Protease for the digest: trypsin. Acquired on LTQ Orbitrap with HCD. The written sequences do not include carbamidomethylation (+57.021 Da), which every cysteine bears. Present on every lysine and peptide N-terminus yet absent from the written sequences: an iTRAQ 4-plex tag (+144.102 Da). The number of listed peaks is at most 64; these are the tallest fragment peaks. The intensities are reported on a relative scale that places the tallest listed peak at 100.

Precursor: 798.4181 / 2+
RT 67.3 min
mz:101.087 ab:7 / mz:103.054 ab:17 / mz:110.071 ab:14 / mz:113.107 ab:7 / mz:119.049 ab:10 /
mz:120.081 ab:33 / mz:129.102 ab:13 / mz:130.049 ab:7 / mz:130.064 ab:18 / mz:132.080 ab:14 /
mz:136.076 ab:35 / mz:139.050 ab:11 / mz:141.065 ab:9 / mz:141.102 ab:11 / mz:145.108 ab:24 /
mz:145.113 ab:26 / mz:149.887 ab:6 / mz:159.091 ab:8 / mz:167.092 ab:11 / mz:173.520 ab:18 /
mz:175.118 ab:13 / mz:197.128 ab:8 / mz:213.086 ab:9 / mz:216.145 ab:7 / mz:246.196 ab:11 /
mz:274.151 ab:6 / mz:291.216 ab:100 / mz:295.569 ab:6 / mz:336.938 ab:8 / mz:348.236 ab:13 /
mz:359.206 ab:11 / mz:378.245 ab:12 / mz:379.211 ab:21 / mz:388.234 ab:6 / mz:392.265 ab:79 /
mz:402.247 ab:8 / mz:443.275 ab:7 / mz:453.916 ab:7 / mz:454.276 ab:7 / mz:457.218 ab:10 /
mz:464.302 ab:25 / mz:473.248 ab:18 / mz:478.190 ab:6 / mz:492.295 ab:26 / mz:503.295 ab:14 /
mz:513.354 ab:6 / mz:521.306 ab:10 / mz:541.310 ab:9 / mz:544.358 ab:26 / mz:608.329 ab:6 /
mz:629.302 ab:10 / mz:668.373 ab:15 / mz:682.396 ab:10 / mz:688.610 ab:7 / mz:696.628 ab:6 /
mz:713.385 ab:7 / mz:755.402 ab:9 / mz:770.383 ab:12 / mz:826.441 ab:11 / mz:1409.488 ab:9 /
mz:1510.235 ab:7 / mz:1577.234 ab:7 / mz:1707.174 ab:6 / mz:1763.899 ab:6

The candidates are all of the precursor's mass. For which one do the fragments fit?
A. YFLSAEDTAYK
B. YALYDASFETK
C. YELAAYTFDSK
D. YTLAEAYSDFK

The answer is B, YALYDASFETK. b and y ions matched: 2 for A, 9 for B, 2 for C and 1 for D.

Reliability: 0.99
Fragment annotation: 291.216 is y1, 392.265 is y2, 521.306 is y3, 668.373 is y4, 755.402 is y5, 826.441 is y6, 379.211 is b2, 492.295 is b3, 770.383 is b5, 503.295 is y3-18, 464.302 is a3, 120.081 is imm F, 136.076 is imm Y, 145.108 is tag ion